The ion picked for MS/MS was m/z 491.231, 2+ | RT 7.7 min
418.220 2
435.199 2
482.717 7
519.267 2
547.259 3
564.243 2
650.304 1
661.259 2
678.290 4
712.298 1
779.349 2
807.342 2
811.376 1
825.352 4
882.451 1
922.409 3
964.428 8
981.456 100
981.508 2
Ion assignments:
- y3, 435.199
- y4, 564.243
- y6, 825.352
- b3, 418.220
- b4, 547.259
- b6, 807.342
- y5-17, 661.259
- a4, 519.267
- a6, 779.349
- parent-17^2, 482.717
- parent, 981.456
Match: RFNEMER
Estimated confidence: very high, 99%
Matched intensity: 85%
Bonds covered: 4 of 6
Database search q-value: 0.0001
Protein match: MazG family protein (Amuc_0571, B2UPD1)
Location: 235-241

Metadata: The sample under study is from Akkermansia muciniphila ATCC BAA-835. Conditions of this sample: strain: ATCC BAA-835; treatment: monoculture; medium: BHI base medium; material: cell pellet; time: 24 h. Peptides were produced with trypsin as the protease. Tandem mass spectra were obtained on timsTOF Pro.